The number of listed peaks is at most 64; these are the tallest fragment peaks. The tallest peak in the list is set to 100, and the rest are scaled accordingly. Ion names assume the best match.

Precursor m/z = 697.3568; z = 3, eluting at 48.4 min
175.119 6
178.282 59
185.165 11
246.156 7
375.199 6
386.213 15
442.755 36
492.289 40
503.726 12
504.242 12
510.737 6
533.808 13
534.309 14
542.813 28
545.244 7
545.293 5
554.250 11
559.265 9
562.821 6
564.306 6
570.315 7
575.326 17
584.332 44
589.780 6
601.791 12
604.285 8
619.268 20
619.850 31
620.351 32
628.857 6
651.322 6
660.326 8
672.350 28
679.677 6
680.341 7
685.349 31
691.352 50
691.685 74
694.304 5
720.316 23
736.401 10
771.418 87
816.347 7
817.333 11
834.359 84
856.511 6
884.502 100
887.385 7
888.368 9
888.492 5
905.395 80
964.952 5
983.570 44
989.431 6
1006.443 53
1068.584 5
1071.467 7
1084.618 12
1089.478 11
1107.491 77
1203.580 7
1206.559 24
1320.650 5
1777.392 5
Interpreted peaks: 175.119: y1; 246.156: y2; 375.199: y3; 504.242: y4; 619.268: y5; 720.316: y6; 834.359: y7; 905.395: y8; 1006.443: y9; 503.726: y9^2; 1107.491: y10; 554.250: y10^2; 1206.559: y11; 660.326: y12^2; 559.265: b5; 672.350: b6; 771.418: b7; 386.213: b7^2; 884.502: b8; 442.755: b8^2; 983.570: b9; 492.289: b9^2; 1084.618: b10; 542.813: b10^2; 628.857: b12^2; 736.401: b14^2; 816.347: y7-18; 817.333: y7-17; 887.385: y8-18; 888.368: y8-17; 1089.478: y10-18; 545.244: y10-18^2; 651.322: y12-18^2; 533.808: b10-18^2; 584.332: b11-18^2; 619.850: b12-18^2; 856.511: a8; 691.352: p-18^3; 691.685: p-17^3; 534.309: b10-18^2 isotope; 620.351: b12-18^2 isotope
Putative IDs:
* VRGMDIVIVTTANTDEEAR	confident
Monoisotopic mass: 2089.0474 Da | Error: +0.6 ppm | Intensity explained: 83% | Protein match: Large ribosomal subunit protein uL5 (rplE, P12877) | Position in protein: 149-167

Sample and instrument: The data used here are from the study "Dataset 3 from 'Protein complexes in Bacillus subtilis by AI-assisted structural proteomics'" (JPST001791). Sampled organism(s): Bacillus subtilis subsp. subtilis str. 168. Conditions of this sample: strain: 168; material: cells, soluble proteome; treatment: in-cell crosslinking with DSSO; extract: crosslinked peptides enriched by cation exchange and size exclusion chromatography. Digestion of the proteins employed trypsin. Acquired on Orbitrap Fusion Lumos.